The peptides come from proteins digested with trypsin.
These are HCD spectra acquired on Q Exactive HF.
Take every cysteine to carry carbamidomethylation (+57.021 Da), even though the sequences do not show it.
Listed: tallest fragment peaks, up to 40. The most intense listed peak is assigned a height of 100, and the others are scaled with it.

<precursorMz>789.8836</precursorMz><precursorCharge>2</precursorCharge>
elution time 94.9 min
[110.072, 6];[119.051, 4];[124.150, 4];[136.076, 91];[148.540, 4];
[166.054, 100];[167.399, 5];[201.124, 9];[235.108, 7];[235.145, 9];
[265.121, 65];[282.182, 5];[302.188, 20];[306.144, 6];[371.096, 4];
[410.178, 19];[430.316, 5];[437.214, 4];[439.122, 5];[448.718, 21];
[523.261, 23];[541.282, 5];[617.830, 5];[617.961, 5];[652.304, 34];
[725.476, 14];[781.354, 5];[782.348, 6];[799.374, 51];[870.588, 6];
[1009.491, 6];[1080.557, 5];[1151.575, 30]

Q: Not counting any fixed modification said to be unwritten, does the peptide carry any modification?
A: Yes. The peptide carries the following: oxidation on M14.

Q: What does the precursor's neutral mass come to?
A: From (m/z − 1.00728) × 2 we get 1577.753 Da.

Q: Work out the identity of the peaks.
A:
166.054 y1 +M(ox)
265.121 y2 +V
410.178 b4
523.261 b5 +L
652.304 b6 +E
799.374 b7 +F
448.718 b8++ +P
1080.557 b10 +LA
1151.575 b11 +A
201.124 y2-CH4SO
781.354 b7-H2O
782.348 b7-NH3
235.108 int(AY)
282.182 int(PLA)
306.144 int(AAY)
437.214 int(GHLE)
110.072 immonium H
136.076 immonium Y

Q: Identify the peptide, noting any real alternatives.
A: NTGHLEFPLAAYVM(ox)
Match probability: 99%